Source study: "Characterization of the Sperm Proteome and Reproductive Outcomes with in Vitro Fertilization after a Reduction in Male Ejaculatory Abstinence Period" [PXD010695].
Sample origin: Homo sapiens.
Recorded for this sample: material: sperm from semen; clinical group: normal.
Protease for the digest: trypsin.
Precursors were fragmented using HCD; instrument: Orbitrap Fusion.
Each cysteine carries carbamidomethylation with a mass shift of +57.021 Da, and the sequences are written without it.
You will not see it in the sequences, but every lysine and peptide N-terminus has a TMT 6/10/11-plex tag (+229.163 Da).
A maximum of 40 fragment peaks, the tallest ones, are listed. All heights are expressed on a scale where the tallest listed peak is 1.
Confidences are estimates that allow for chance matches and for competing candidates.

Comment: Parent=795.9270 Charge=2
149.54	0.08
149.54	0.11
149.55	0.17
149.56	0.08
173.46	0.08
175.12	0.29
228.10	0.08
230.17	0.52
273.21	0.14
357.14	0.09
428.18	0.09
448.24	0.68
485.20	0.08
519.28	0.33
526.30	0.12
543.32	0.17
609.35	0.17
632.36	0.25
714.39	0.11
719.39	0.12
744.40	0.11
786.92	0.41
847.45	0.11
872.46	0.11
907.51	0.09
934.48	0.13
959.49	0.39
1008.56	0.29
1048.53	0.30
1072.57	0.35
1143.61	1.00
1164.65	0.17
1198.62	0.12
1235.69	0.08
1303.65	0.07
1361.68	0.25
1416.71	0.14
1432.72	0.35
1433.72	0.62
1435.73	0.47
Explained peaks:
1143.61 y11+
448.24 b1+
230.17 intact tag
786.92 p-H2O++
959.49 y9+
1072.57 y10+
519.28 b2+
1048.53 b7+
175.12 y1+
632.36 b3+
543.32 y5+
934.48 b6+
719.39 b4+
526.30 y5-NH3+
847.45 b5+
744.40 y7+
872.46 y8+
1303.65 b10+
Plausible peptides: {"W[Dioxidation]ALSQSNPSALR": "very likely"}
Modified residues: dioxidation on W1; Molecular formula: C66[13C]4H112N19[15N]O22; Calculated monoisotopic mass: 1589.8365 Da; Error: +1.9 ppm; Intensity explained: 59%; Cleavages seen: 9 of 11; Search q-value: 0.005; Protein: Transitional endoplasmic reticulum ATPase (VCP, P55072); Protein positions: 454-465; Species: Homo sapiens; Order not fixed by the main ion series: P8-A10